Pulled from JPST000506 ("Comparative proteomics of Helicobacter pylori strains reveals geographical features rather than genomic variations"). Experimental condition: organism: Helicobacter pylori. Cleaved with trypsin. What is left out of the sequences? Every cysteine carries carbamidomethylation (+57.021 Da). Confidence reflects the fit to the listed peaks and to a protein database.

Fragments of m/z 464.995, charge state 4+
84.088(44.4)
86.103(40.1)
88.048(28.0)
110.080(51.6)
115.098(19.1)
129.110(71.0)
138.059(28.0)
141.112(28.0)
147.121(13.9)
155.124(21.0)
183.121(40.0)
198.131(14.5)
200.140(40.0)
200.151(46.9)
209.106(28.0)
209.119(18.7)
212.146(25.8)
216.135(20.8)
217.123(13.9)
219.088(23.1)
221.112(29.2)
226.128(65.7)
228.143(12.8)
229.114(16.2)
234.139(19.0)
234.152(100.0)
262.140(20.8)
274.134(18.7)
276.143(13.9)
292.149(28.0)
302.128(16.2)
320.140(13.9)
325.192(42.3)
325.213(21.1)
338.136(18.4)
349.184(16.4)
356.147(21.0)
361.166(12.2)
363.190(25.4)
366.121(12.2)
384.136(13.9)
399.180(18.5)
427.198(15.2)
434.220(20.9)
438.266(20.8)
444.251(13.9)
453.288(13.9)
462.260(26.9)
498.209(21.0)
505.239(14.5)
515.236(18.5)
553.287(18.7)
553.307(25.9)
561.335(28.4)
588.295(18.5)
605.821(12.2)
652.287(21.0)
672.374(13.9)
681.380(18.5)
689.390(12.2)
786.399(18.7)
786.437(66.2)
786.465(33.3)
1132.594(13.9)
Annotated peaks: 462.260 is y4+ | 561.335 is y5+ | 689.390 is y6+ | 786.437 is y7+ | 1132.594 is y10+ | 216.135 is y2-H2O+ | 217.123 is y2-NH3+ | 444.251 is y4-H2O+ | 672.374 is y6-NH3+ | 200.140 is a2+
Candidates, best first:
* NIAM[Oxidation]HAAAM[Oxidation]KPQVLDSK - good
Modified residues: oxidation on M4 and oxidation on M9 | Chemical formula: C78H133N23O25S2 | Cleavages seen: 5 of 16 | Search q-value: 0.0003 | Species: Helicobacter pylori | Neutral mass: 1855.951 Da | Stretches of unproven order: N1-A7, A8-K10, L14-K17